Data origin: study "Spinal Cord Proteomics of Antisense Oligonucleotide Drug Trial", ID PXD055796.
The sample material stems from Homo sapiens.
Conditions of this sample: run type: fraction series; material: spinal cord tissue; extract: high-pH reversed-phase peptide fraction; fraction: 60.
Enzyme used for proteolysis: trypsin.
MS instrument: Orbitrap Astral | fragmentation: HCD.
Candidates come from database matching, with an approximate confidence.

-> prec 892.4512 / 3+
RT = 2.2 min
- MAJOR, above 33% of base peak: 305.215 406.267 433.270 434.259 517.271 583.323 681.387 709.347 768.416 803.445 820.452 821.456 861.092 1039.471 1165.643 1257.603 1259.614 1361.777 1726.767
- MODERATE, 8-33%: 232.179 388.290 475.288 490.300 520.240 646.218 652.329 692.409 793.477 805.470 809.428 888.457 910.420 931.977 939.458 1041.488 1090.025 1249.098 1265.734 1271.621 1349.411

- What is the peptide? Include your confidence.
  [TMTpro]-EMSGSNETSSPVSEK[TMTpro]PSASR
Confidence: 99%

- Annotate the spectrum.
  y5 at 517.271; y6^2+ at 475.288; y8 at 1165.643; y8^2+ at 583.323; y10 at 1361.777; y10^2+ at 681.387; y12^2+ at 768.416; b1 at 434.259; b3 at 652.329; b4 at 709.347; b6 at 910.420; b7 at 1039.471; b14 at 1726.767; y15-17^2+ at 931.977; a1 at 406.267; intact tag at 305.215

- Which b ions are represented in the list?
  b1, b3, b4, b6, b7 and b14.

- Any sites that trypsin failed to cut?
  None were missed.

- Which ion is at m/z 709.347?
  For m/z 709.347, the assignment is b4: the first 4 residues (EMSG), charge 1+.

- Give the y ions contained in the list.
  y5, y6, y8, y10 and y12.